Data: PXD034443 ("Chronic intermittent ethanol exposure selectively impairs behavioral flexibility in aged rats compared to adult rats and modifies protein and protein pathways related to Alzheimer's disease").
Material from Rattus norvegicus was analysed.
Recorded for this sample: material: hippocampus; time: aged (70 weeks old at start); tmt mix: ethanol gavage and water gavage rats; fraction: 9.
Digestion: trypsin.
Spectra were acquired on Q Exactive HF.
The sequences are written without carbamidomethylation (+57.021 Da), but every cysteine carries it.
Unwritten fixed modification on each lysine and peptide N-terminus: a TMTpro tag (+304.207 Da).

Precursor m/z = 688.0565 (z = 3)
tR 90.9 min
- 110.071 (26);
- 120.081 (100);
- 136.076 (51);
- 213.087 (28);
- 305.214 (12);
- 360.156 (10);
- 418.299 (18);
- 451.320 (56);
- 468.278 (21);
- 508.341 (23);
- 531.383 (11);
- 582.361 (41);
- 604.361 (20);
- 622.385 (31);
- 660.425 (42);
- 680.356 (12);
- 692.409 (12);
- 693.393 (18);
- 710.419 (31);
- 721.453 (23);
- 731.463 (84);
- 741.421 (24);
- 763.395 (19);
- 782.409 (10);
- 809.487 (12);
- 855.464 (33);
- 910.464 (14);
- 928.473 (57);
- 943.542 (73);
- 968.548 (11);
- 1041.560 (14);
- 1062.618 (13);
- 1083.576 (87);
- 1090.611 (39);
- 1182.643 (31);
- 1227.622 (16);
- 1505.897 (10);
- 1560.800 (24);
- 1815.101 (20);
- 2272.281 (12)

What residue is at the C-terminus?
Lysine, symbol K.

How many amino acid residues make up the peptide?
It contains 12 residues.

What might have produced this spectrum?
1. ILEAPDFYVQMK (prob. 0.99)

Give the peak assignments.
120.081 is immonium F | 731.463 is b4+ | 943.542 is b6+ | 451.320 is y1+ | 136.076 is immonium Y | 660.425 is b3+ | 582.361 is y2+ | 1090.611 is b7+ | 710.419 is y3+ | 213.087 is PD internal | 693.393 is y3-NH3+ | 418.299 is b1+ | 1062.618 is a7+ | 809.487 is y4+ | 692.409 is y3-H2O+ | 305.214 is whole tag | 531.383 is b2+ | 360.156 is PDF internal

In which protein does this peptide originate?
Ankyrin repeat domain 13a (Ankrd13a, A0A8I5ZL63), residues 335 to 346.

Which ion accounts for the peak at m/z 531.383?
m/z 531.383: b2+, the first 2 residues (IL), charge 1+.

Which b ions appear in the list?
b1, b2, b3, b4, b6 and b7.

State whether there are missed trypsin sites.
No missed cleavages.